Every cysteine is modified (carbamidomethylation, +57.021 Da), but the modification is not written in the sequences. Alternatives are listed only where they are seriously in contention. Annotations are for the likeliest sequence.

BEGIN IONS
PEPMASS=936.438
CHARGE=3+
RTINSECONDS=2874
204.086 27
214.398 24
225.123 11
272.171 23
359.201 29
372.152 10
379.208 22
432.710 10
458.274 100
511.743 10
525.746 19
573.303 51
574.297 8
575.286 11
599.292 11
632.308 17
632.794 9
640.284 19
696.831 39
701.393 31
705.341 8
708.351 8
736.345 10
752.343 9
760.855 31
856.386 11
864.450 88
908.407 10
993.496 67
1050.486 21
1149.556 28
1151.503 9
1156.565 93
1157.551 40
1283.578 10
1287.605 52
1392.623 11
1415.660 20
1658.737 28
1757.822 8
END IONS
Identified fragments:
- 225.123: b2-NH3
- 272.171: y2
- 359.201: y3
- 372.152: internal-NEQ
- 379.208: b3
- 432.710: b7^2
- 458.274: y4
- 525.746: b8^2
- 573.303: y5
- 575.286: b9^2
- 599.292: b5
- 632.308: b10^2
- 696.831: b11^2
- 701.393: y6
- 736.345: b6
- 752.343: b12-NH3^2
- 760.855: b12^2
- 864.450: y7
- 993.496: y8
- 1050.486: b8
- 1149.556: b9
- 1156.565: y9
- 1283.578: y20^2
- 1287.605: y10
- 1392.623: b11
- 1415.660: y11
- 1658.737: y13
- 1757.822: y14
Matches:
#1 IQHGYHQWVNEQMYEYKDVSPR 0.99
Modifications: none; Intensity explained: 82%; Bond coverage: 18 of 21; From protein: C-type lectin domain-containing protein (DPMN_099189, A0A9D4LDG9); Order taken from the database: I1-Q2, G4-Y5, P21-R22

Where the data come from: The material is from Dreissena polymorpha. The digestion used trypsin. Run on Q Exactive HF.